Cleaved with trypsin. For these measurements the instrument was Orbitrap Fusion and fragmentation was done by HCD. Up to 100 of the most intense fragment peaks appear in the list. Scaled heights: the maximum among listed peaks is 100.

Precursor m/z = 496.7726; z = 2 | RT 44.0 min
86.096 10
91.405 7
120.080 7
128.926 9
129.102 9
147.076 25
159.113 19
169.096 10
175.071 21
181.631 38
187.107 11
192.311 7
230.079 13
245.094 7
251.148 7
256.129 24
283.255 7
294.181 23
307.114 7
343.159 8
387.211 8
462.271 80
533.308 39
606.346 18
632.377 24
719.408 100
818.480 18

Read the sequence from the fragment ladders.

The precursor, m/z 496.7726 with charge state 2+, has neutral mass 991.531 Da.

y series, read from the C-terminus, starting from water plus a proton (19.018):
y2 294.181: +275.163 = a gap that fits F + K (order open)
y4 462.271: +168.090 = a gap that fits A + P (order open)
y5 533.308: +71.037 = A
y6 632.377: +99.069 = V
y7 719.408: +87.031 = S
y8 818.480: +99.072 = V
From the final y ion to the full peptide (MH+): 174.06 = a gap that fits A + C, or S + S (order open)

From these steps alone: [gap 174.06]VSVA[gap 168.090][gap 275.163].

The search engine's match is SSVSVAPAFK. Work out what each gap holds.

The gap of 174.06 is SS, calculated 174.064.
The gap of 168.090 is PA, calculated 168.090.
The gap of 275.163 is FK, calculated 275.163.
Calculated mass 991.534 Da; observed 991.531 Da.

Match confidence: secure
Assignments:
* 120.080 = imm F
* 129.102 = y1-H2O
* 147.076 = a2
* 159.113 = internal-SV-CO
* 169.096 = internal-AP
* 175.071 = b2
* 187.107 = internal-SV
* 256.129 = b3-H2O
* 294.181 = y2
* 343.159 = b4-H2O
* 462.271 = y4
* 533.308 = y5
* 632.377 = y6
* 719.408 = y7
* 818.480 = y8